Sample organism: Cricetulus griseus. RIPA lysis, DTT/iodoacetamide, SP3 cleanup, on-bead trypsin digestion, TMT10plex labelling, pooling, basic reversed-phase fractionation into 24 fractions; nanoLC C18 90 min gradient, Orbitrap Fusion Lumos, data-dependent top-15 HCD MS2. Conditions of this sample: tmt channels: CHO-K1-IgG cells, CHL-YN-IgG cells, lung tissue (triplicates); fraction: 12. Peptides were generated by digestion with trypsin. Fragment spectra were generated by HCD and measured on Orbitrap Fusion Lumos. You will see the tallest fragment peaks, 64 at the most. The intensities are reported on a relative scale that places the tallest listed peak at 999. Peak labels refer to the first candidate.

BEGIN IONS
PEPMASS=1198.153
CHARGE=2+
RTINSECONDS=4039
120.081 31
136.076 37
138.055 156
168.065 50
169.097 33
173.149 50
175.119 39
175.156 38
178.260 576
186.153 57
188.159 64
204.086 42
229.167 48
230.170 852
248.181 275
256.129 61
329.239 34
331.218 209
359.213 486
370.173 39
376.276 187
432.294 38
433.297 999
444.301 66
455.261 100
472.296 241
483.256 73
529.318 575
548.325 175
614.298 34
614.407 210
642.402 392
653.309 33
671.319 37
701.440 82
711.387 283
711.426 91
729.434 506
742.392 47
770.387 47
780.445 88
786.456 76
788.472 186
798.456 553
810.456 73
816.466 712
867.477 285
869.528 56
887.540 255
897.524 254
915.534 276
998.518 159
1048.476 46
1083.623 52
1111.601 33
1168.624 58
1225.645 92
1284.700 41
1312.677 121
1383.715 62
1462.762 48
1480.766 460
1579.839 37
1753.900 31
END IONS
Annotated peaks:
y1: 376.28
y2: 433.30
y3: 548.33
y4: 711.39
y5: 810.46
y6: 867.48
y7: 998.52
y8: 1111.60
y9: 1168.62
y10: 1225.65
y11: 1312.68
y12: 1383.72
y13: 1480.77
y14: 1579.84
y16: 1753.90
b1: 359.21
b2: 472.30
b3: 529.32
b4: 642.40
b5: 729.43
b6: 816.47
b7: 915.53
b9: 1083.62
b12: 1284.70
y13-H2O: 1462.76
b5-H2O: 711.43
b6-H2O: 798.46
b7-H2O: 897.52
a1: 331.22
a2: 444.30
a4: 614.41
a5: 701.44
a6: 788.47
a7: 887.54
PA internal: 169.10
PAS internal: 256.13
PASGG internal: 370.17
PASGGL internal: 483.26
imm(Y): 136.08
intact tag: 230.17
Peptide matches:
1. [TMT6plex]-ELGLSSVPASGGLMGVYDGK[TMT6plex] (0.99)
Calculated mass: 2394.2870 Da; Explained intensity: 82%; Cleavages seen: 19 of 19; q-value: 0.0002; From protein: Prenylcysteine oxidase 1 (Pcyox1, G3HXK8); Location: 105-124; Precursor neutral mass: 2394.291 Da